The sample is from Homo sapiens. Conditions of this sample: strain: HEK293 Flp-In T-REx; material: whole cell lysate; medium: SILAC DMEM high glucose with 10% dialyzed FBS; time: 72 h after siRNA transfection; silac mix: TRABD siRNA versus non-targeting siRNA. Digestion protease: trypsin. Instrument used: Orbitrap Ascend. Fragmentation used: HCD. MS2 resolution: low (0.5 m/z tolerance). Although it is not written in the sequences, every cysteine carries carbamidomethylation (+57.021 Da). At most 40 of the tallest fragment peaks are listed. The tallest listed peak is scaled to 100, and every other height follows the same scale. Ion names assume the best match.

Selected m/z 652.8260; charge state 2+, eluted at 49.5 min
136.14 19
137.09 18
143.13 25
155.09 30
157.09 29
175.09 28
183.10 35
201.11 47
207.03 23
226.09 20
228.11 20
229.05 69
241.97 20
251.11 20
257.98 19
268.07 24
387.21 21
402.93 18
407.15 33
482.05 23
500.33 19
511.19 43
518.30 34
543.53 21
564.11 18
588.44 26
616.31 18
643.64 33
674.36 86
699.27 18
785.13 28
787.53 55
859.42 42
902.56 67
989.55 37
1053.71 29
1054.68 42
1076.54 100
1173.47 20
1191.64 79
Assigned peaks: 155.09 is y1 | 268.07 is y2 | 511.19 is y4 | 674.36 is y5 | 787.53 is y6 | 902.56 is y7 | 989.55 is y8 | 1076.54 is y9 | 1191.64 is y10 | 229.05 is b2 | 518.30 is b5 | 251.11 is y2-NH3 | 1173.47 is y10-H2O | 500.33 is b5-H2O | 201.11 is a2 | 643.64 is precursor-H2O²⁺ | 136.14 is imm Y
Peptide call: LDSSDIYNELK[Label:13C(6)15N(2)]
Confidence: 99%
Elemental formula: C50[13C]6H89N11[15N]2O22; Monoisotopic mass: 1303.6387 Da; Share of listed intensity explained: 58%; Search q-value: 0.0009; Protein match: Tripeptidyl-peptidase 2 (TPP2, P29144); Protein positions: 1036-1046; Protein's organism: Homo sapiens